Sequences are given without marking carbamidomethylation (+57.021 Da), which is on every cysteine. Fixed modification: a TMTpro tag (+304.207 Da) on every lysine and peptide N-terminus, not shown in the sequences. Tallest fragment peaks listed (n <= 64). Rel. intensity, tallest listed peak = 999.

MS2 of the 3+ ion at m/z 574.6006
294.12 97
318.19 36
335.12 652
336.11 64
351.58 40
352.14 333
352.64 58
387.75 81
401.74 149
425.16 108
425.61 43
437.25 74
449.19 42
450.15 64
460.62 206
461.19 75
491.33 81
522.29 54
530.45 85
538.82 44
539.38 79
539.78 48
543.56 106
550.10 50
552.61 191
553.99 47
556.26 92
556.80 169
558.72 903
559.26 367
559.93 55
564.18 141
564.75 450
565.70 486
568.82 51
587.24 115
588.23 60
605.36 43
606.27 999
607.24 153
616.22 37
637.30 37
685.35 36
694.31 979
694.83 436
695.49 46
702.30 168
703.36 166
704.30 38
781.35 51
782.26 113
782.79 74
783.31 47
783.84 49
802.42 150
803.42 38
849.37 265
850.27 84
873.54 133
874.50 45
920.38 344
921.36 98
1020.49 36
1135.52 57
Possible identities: {"GEDPVAFDHDCR": "near certain"}
Molecular formula: C66[13C]7H109N19[15N]2O25S
Calculated monoisotopic mass: 1720.7800 Da
Precursor error: -0.0 ppm
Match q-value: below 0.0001
Peak annotations: 294.12 y4++ | 318.19 y2-NH3 | 335.12 y2 | 401.74 b5++ | 425.16 y6++ | 437.25 b6++ | 450.15 y3 | 460.62 y7++ | 491.33 b2 | 558.72 y9++ | 587.24 y4 | 606.27 b3 | 607.24 b3 isotope | 616.22 y10++ | 694.31 b10++ | 702.30 y5 | 802.42 b5 | 803.42 b5 isotope | 849.37 y6 | 850.27 y6 isotope | 873.54 b6 | 874.50 b6 isotope | 920.38 y7 | 921.36 y7 isotope | 1020.49 b7 | 1135.52 b8

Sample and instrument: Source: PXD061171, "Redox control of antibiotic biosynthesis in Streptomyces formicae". The biological source of the sample is Streptomyces formicae. Digested with trypsin. The instrument in this experiment was Orbitrap Eclipse; ions were fragmented by CID. Expect fragment mass errors of up to 0.5 m/z.